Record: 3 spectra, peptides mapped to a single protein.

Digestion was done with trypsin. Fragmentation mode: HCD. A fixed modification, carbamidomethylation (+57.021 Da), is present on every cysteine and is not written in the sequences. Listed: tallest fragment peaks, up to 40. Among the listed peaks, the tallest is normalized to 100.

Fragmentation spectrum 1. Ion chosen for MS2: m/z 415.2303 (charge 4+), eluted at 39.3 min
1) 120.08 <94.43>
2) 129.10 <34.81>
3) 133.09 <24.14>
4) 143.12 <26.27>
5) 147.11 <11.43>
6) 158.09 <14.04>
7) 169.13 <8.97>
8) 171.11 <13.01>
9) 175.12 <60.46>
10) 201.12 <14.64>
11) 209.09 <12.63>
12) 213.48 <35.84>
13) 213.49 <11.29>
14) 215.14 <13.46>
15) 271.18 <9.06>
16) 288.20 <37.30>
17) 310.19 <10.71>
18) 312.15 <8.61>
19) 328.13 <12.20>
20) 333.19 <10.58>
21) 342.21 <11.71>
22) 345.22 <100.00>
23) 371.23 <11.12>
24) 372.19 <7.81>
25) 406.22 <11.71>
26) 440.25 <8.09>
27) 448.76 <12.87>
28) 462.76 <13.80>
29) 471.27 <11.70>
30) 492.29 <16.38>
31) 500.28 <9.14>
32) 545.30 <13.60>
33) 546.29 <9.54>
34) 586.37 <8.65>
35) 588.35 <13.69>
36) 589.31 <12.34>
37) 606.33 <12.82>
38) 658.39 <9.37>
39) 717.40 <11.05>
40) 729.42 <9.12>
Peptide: NKEKPVDLQNFGLR - 99%
Matched peaks:
y1 +R: 175.12
y2 +L: 288.20
y3 +G: 345.22
y4 +F: 492.29
y5 +N: 606.33
b3 +NKE: 372.19
b7(2+): 406.22
b8(2+) +L: 462.76
y1-NH3: 158.09
y2-NH3: 271.18
y5-NH3: 589.31
GL-CO internal: 143.12
GL internal: 171.11
PVD internal: 312.15
KPVD internal: 440.25
imm. F: 120.08

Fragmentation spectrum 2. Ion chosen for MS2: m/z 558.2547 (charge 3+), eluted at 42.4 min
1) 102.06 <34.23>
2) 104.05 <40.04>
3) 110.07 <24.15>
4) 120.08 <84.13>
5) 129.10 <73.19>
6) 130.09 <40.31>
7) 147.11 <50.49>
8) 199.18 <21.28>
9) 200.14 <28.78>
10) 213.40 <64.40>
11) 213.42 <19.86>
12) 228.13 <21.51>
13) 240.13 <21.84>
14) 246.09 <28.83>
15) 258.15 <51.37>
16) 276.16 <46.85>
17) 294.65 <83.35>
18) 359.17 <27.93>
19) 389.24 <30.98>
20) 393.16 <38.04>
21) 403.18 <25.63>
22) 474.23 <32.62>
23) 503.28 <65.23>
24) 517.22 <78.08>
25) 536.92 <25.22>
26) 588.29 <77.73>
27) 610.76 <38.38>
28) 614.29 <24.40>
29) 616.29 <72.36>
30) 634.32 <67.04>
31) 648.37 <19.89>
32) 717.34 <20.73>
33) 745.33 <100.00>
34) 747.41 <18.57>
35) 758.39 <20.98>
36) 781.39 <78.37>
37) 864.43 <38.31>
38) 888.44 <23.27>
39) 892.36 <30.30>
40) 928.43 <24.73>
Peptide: MDRNVEM[Oxidation]FMNIEK - 99%
Matched peaks:
y1 +K: 147.11
y2 +E: 276.16
y3 +I: 389.24
y4 +N: 503.28
y5 +M: 634.32
y6 +F: 781.39
y7 +M[Oxidation]: 928.43
b3 +MDR: 403.18
b4 +N: 517.22
b5 +V: 616.29
b6 +E: 745.33
b7 +M[Oxidation]: 892.36
y1-H2O: 129.10
y1-NH3: 130.09
y2-H2O: 258.15
y7-CH4SO: 864.43
a5: 588.29
a6: 717.34
p-CH4SO(3+): 536.92
NI-CO internal: 200.14
NI internal: 228.13
MN internal: 246.09
MNI internal: 359.17
FMN internal: 393.16
imm. E: 102.06
imm. M: 104.05
imm. F: 120.08

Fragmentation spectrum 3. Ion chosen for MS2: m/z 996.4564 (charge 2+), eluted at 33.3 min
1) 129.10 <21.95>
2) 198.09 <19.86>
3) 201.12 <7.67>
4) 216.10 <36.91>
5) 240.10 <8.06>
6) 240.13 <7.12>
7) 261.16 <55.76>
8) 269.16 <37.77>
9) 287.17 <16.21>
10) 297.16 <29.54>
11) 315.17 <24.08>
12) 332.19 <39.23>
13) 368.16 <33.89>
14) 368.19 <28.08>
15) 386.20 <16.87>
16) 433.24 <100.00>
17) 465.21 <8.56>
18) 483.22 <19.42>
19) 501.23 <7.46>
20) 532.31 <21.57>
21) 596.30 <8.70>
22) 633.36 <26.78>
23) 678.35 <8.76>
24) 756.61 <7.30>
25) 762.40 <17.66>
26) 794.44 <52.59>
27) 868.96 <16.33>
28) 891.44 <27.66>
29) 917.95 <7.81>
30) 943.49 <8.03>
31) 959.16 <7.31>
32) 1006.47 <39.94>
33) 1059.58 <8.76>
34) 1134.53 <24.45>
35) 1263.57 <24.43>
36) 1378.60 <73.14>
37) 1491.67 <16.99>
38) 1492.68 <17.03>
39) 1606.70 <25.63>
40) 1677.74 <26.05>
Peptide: GGTVADLDEQDEETVTAGGK - 99%
Matched peaks:
y3 +GGK: 261.16
y4 +A: 332.19
y5 +T: 433.24
y6 +V: 532.31
y7 +T: 633.36
y8 +E: 762.40
y9 +E: 891.44
y10 +D: 1006.47
y11 +Q: 1134.53
y12 +E: 1263.57
y13 +D: 1378.60
y14 +L: 1491.67
y15 +D: 1606.70
y16 +A: 1677.74
b3 +GGT: 216.10
b4 +V: 315.17
b5 +A: 386.20
b6 +D: 501.23
y1-H2O: 129.10
b3-H2O: 198.09
b4-H2O: 297.16
b5-H2O: 368.19
b6-H2O: 483.22
b7-H2O: 596.30
a4: 287.17
TV internal: 201.12
y14 iso1: 1492.68

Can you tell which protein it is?
SWI/SNF complex subunit SMARCC1 (SMARCC1, Q92922, Homo sapiens).

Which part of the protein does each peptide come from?
MDRNVEMFMNIEK (145-157), GGTVADLDEQDEETVTAGGK (402-421), NKEKPVDLQNFGLR (589-602).

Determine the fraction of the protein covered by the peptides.
Coverage 4% (47/1105 residues).